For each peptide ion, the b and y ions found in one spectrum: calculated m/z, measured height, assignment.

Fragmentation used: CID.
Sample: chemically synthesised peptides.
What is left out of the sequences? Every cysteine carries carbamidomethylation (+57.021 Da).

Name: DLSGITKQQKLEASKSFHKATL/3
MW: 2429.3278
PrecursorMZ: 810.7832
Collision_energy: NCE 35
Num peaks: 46
229.1183 15 b2
233.1496 15 y2
316.1503 61 b3
358.2029 15 b7^2
373.1718 138 b4
432.2816 154 y4
466.2716 31 y8^2
486.2558 200 b5
545.3062 108 y10^2
550.3090 61 b10^2
569.3406 154 y5
587.3035 108 b6
606.8510 154 b11^2
609.8275 46 y11^2
666.3695 200 y12^2
671.3723 138 b12^2
706.8908 169 b13^2
715.3985 92 b7
716.4090 184 y6
730.4170 154 y13^2
750.4069 92 b14^2
794.4463 369 y14^2
803.4410 338 y7
814.4543 46 b15^2
843.4570 92 b8
857.9703 169 b16^2
858.4756 231 y15^2
922.5231 338 y16^2
931.5359 292 y8
971.5156 123 b9
973.0469 999 y17^2
1000.0340 661 b18^2
1018.5680 169 y9
1029.5890 123 y18^2
1058.0996 261 y19^2
1064.0814 323 b19^2
1089.6051 184 y10
1099.6106 338 b10
1101.6157 538 y20^2
1150.1239 46 b21^2
1158.1577 31 y21^2
1212.6947 46 b11
1218.6477 92 y11
1331.7318 46 y12
1341.7373 46 b12
1412.7744 15 b13

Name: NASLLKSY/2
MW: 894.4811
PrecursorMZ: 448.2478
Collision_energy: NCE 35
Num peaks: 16
182.0812 203 y1
186.0873 391 b2
255.6497 81 y4^2
269.1132 175 y2
273.1194 81 b3
357.7109 40 b7^2
386.2034 81 b4
391.2263 40 y7^2
397.2082 203 y3
499.2875 162 b5
510.2922 405 y4
623.3763 324 y5
627.3824 108 b6
710.4083 999 y6
714.4145 203 b7
781.4454 13 y7

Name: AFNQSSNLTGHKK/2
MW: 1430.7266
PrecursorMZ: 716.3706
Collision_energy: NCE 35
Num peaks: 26
219.1128 61 b2
275.2078 143 y2
333.1557 61 b3
412.2667 61 y3
442.7511 20 y8^2
461.2143 122 b4
469.2881 306 y4
486.2671 61 y9^2
548.2463 102 b5
550.2964 61 y10^2
570.3358 469 y5
607.3178 999 y11^2
635.2784 61 b6
643.3178 143 b12^2
680.8521 347 y12^2
683.4199 184 y6
749.3213 41 b7
797.4628 224 y7
862.4053 102 b8
884.4948 510 y8
963.4531 102 b9
971.5269 816 y9
1099.5854 143 y10
1157.5334 184 b11
1213.6284 102 y11
1285.6284 163 b12